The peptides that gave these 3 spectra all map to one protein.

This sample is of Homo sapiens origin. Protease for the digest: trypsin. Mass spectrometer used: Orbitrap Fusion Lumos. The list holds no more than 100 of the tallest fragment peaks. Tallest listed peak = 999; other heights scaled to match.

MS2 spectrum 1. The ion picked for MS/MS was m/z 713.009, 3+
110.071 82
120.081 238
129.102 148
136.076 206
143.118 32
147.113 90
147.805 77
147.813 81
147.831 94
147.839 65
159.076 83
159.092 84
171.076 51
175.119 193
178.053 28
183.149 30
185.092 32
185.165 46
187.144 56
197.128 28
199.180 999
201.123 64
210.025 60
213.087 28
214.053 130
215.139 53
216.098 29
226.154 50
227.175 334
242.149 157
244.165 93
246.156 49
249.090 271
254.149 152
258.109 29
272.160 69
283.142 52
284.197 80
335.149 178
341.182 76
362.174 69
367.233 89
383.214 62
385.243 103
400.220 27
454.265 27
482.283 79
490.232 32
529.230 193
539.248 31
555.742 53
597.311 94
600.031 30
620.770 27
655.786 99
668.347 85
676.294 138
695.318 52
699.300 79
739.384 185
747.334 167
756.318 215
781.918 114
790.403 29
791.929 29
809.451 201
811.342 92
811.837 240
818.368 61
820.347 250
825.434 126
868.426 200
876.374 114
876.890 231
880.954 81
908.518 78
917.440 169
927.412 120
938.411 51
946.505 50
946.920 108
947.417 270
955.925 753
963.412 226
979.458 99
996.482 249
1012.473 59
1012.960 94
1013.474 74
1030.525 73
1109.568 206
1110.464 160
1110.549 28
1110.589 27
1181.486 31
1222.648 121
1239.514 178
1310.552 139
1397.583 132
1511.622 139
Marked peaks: 199.180 a2 | 955.925 y16++ | 227.175 b2 | 947.417 y16-NH3++ | 820.347 y13++ | 811.837 y13-NH3++ | 120.081 imm(F) | 876.890 y14++ | 963.412 y7 | 756.318 y12++ | 809.451 b8-H2O | 175.119 y1 | 529.230 y3 | 1239.514 y9 | 335.149 y2 | 747.334 y5 | 1110.464 y8 | 242.149 internal-LQ | 254.149 internal-IGT-H2O | 1511.622 y12 | 1310.552 y10 | 676.294 y4 | 1397.583 y11 | 927.412 y15++ | 876.374 y6 | 946.920 y16-H2O++ | 385.243 b4 | 655.786 y10++ | 811.342 y13-H2O++ | 367.233 b4-H2O | 159.076 internal-GT | 110.071 imm(H) | 284.197 b3 | 699.300 y11++ | 272.160 internal-IGT | 1012.473 y17++ | 187.144 internal-TL-CO | 215.139 internal-TL | 555.742 y8++ | 197.128 internal-TL-H2O | 400.220 internal-GTLQ
Potential peptides:
  IIGTLQNSAEFSEAFH[Carbamidomethyl]C[Carbamidomethyl]R (high)

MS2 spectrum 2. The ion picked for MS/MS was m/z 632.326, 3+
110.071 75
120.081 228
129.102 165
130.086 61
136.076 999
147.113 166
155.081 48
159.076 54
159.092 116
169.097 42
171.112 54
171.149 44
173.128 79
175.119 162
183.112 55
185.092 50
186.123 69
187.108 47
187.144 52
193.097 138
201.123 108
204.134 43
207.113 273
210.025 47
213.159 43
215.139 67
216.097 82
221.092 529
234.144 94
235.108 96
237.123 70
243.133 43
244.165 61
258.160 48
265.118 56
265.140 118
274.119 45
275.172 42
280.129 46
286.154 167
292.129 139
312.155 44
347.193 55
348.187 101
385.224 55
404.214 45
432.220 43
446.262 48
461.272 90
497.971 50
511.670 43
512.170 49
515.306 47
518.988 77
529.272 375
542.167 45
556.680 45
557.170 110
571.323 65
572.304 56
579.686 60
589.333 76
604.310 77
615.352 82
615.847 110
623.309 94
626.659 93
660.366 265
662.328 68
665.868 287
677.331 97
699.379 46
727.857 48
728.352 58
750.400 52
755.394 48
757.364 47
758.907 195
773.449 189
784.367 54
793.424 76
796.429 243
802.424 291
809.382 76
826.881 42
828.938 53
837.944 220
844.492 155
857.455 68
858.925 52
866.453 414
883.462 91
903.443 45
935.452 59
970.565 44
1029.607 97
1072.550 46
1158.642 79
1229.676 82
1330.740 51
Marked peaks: 136.076 imm(Y) | 221.092 b2 | 866.453 y16++ | 802.424 y14++ | 665.868 y12++ | 660.366 y6 | 837.944 y15++ | 758.907 y13++ | 773.449 y7 | 147.113 y1 | 129.102 y1-H2O | 844.492 y8 | 292.129 b3 | 193.097 a2 | 159.092 imm(W) | 348.187 y3 | 1029.607 y9 | 234.144 y2 | 461.272 y4 | 216.097 internal-GAS | 1229.676 y11 | 1158.642 y10 | 793.424 y14-H2O++ | 589.333 y5 | 857.455 y16-H2O++ | 571.323 y5-H2O | 130.086 y1-NH3 | 572.304 y5-NH3 | 159.076 internal-AS | 828.938 y15-H2O++ | 750.400 y13-NH3++ | 1330.740 y12 | 515.306 y9++ | 274.119 b3-H2O
Potential peptides:
  YGASWTAEK[Carbamidomethyl]AIAQLNSK (high)

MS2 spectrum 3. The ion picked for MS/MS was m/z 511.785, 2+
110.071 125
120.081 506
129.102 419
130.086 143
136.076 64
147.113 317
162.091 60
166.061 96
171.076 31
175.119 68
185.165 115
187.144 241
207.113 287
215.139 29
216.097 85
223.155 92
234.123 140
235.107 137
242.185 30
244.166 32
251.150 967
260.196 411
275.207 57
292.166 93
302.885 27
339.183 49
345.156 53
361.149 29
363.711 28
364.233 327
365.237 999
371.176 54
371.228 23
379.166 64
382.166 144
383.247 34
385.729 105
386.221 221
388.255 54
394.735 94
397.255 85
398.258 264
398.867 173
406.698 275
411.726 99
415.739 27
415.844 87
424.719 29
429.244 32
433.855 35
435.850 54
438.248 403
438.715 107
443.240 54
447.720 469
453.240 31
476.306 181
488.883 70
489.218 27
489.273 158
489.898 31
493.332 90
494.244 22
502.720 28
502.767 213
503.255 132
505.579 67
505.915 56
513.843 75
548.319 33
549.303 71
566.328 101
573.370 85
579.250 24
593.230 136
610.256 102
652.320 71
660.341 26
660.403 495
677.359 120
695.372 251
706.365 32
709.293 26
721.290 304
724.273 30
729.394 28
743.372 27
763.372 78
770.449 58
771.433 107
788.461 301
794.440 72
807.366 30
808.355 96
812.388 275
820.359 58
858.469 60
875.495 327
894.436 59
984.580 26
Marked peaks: 120.081 imm(F) | 660.403 y5 | 129.102 y1-H2O | 260.196 y2 | 438.248 y7++ | 875.495 y7 | 147.113 y1 | 788.461 y6 | 207.113 a2 | 386.221 y6-NH3++ | 130.086 y1-NH3 | 235.107 b2 | 771.433 y6-NH3 | 385.729 y6-H2O++ | 394.735 y6++ | 573.370 y4 | 763.372 b6 | 858.469 y7-NH3 | 770.449 y6-H2O | 388.255 y3 | 345.156 b3-H2O | 429.244 y7-H2O++ | 242.185 y2-H2O | 371.228 y3-NH3
Potential peptides:
  FSQSK[Carbamidomethyl]QLK (high)

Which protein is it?
Neprilysin (MME, P08473).

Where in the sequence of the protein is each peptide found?
YGASWTAEKAIAQLNSK (178-194), FSQSKQLK (517-524), IIGTLQNSAEFSEAFHCR (719-736).

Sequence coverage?
43 of 750 residues; coverage 6%.